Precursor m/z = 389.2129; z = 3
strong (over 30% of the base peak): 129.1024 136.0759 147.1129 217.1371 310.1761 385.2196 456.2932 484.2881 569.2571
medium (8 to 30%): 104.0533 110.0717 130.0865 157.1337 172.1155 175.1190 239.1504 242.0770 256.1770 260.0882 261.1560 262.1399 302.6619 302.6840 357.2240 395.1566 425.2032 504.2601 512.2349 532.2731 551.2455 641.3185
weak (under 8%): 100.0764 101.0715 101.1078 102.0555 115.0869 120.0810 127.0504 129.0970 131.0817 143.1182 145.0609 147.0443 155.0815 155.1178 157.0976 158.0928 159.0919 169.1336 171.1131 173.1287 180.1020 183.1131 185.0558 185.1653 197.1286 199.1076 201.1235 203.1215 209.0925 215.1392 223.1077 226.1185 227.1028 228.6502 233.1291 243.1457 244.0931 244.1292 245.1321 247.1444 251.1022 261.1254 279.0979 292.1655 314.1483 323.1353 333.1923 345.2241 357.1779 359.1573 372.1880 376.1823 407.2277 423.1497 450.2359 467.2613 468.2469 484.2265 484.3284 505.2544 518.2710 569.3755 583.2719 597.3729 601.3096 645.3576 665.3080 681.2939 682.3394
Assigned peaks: [(147.1129, "y(1) +K"), (310.1761, "y(2) +Y"), (425.2032, "y(3) +D"), (512.2349, "y(4) +S"), (569.2571, "y(5) +G"), (682.3394, "y(6) +I"), (256.1770, "b(2) +VR"), (385.2196, "b(3) +E"), (484.2881, "b(4) +V"), (597.3729, "b(5) +I"), (129.1024, "y(1)-H2O"), (130.0865, "y(1)-NH3"), (292.1655, "y(2)-H2O"), (551.2455, "y(5)-H2O"), (665.3080, "y(6)-NH3"), (239.1504, "b(2)-NH3"), (120.0810, "b(2)-NH3(2+)"), (467.2613, "b(4)-NH3"), (357.2240, "a(3)"), (456.2932, "a(4)"), (569.3755, "a(5)"), (127.0504, "internal-GS-H2O"), (143.1182, "internal-IG-CO"), (145.0609, "internal-GS"), (171.1131, "internal-IG"), (242.0770, "internal-GSD-H2O"), (251.1022, "internal-DY-CO"), (260.0882, "internal-GSD"), (279.0979, "internal-DY"), (423.1497, "internal-GSDY"), (101.1078, "imm. K"), (102.0555, "imm. E"), (136.0759, "imm. Y")]
Putative IDs: {"VREVIGSDYK": "firm"}
Modified residues: none | Chemical formula: C51H84N14O17 | Share of listed intensity explained: 62% | Cleavages seen: 8 of 9 | Residues whose order the peaks leave open: V1-R2

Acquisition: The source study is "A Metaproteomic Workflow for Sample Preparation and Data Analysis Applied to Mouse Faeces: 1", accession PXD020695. Faecal microbial cells extracted in phosphate/Tween buffer, SDS lysis with bead beating, acetone/methanol precipitation, LysC/trypsin digestion, C18 StageTips; EASY-nLC 1200 with 20 cm C18 column, 113 min gradient, Q Exactive HF top-12 DDA with HCD. Sample conditions: organism: mouse gut metagenome; material: faeces. Proteolysis: trypsin. Instrument used: Q Exactive HF. Fragmentation used: HCD.